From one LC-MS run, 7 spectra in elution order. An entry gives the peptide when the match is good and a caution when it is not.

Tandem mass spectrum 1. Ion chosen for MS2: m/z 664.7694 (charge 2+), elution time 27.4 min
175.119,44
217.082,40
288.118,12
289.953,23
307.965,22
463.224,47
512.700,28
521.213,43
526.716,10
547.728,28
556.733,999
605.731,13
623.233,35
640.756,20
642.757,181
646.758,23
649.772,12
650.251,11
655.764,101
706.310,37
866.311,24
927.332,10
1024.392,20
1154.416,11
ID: TDAPSEGGEGSGSR, carrying a sodium ion in place of a proton (+21.982 Da) at an undetermined site
Match confidence: 40%
Ion assignments: 175.119 [y1], 463.224 [y5], 706.310 [y8], 521.213 [y11 2+], 556.733 [y12 2+], 217.082 [b2], 288.118 [b3], 623.233 [b6], 866.311 [b9], 1154.416 [b13], 927.332 [y10-NH3], 1024.392 [y11-NH3], 512.700 [y11-NH3 2+], 547.728 [y12-H2O 2+], 605.731 [y13-NH3 2+], 655.764 [precursor-H2O 2+]

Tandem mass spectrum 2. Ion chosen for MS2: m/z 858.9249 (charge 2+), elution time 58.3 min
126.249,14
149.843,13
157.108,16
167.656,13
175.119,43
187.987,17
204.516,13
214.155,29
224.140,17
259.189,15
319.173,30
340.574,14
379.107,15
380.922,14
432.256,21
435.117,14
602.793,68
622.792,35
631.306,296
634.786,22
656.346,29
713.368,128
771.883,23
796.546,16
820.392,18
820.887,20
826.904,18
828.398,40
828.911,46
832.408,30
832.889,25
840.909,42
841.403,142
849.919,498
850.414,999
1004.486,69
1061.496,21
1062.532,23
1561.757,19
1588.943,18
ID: QLVDNYRDSH(cam)LGSR
Match confidence: 30%
Alternative assignments: QLVDNYRD(cam)SHLGSR, 5%
Positional isomers that this scan does not fully resolve.
Ion assignments, taking the likeliest candidate: 175.119 [y1], 319.173 [y3], 432.256 [y4], 713.368 [y6], 828.398 [y7], 631.306 [y10 2+], 1004.486 [b8], 157.108 [y1-H2O], 622.792 [y10-NH3 2+], 224.140 [b2-H2O], 634.786 [b10-NH3 2+], 214.155 [a2], 849.919 [precursor-H2O 2+], 850.414 [precursor-NH3 2+]

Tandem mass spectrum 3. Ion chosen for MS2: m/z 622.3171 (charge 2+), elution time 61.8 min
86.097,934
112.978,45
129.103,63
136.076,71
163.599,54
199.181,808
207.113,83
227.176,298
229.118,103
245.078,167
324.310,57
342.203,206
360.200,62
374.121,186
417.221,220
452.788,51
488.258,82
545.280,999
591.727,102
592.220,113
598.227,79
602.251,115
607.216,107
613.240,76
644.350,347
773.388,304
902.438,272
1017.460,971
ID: LLDEEVGAGGQR
Match confidence: 99%
Mods: none; Mass error: -0.6 ppm
Ion assignments: 360.200 [y3], 417.221 [y4], 488.258 [y5], 545.280 [y6], 644.350 [y7], 773.388 [y8], 902.438 [y9], 1017.460 [y10], 227.176 [b2], 342.203 [b3], 199.181 [a2], 229.118 [internal LD], 245.078 [internal DE], 374.121 [internal DEE], 86.097 [L/I immonium]

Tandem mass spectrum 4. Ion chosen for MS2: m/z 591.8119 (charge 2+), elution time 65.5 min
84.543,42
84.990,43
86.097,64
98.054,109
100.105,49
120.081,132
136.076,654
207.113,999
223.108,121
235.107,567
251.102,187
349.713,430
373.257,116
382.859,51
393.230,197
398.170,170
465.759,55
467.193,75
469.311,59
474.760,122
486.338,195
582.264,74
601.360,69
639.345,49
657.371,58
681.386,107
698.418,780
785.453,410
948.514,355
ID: unassigned

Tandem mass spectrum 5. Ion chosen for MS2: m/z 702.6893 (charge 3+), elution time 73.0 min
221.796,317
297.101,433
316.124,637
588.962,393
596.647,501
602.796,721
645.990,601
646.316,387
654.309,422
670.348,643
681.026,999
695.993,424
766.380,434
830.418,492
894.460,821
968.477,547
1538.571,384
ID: AVM(ox)KQLVDNYRDSHLGSR selected as M+1
Match confidence: 60%
Ion assignments: 602.796 [y10 2+], 766.380 [y13 2+], 830.418 [y14 2+], 894.460 [y15 2+], 596.647 [y15 3+], 670.348 [b6-NH3], 681.026 [precursor-CH4SO 3+]

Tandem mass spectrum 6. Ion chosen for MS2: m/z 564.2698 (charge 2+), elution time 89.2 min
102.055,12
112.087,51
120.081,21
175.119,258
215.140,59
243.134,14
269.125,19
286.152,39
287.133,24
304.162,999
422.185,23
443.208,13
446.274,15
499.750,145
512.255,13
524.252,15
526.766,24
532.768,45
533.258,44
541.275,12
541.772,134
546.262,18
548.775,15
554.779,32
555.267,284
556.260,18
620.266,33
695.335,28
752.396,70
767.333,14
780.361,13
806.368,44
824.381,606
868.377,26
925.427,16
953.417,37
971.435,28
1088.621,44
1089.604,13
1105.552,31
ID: no confident match

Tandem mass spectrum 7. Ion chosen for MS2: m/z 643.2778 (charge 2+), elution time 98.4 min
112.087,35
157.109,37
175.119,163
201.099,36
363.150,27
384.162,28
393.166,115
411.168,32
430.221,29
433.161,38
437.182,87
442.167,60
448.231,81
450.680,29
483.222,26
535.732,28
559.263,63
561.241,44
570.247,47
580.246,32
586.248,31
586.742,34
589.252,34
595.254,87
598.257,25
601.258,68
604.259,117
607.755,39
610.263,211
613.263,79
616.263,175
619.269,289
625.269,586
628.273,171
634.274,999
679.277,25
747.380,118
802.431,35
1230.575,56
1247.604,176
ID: QSLGDGLESWR + a calcium ion in place of two protons (+37.947 Da) (site open)
Match confidence: 90%
Ion assignments: 175.119 [y1], 448.231 [y3], 747.380 [y6], 450.680 [y7 2+], 535.732 [y9 2+], 157.109 [y1-H2O], 430.221 [y3-H2O], 559.263 [y4-H2O], 442.167 [y7-NH3 2+], 570.247 [y10-H2O 2+], 634.274 [precursor-H2O 2+], 112.087 [R-NH3 immonium]

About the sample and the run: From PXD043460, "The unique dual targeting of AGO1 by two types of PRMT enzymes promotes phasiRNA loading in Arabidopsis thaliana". The sample was prepared from Arabidopsis thaliana. Conditions of this sample: extract: in-gel trypsin digest. Proteins were cut into peptides with trypsin. Measurements were performed with Q Exactive as the instrument.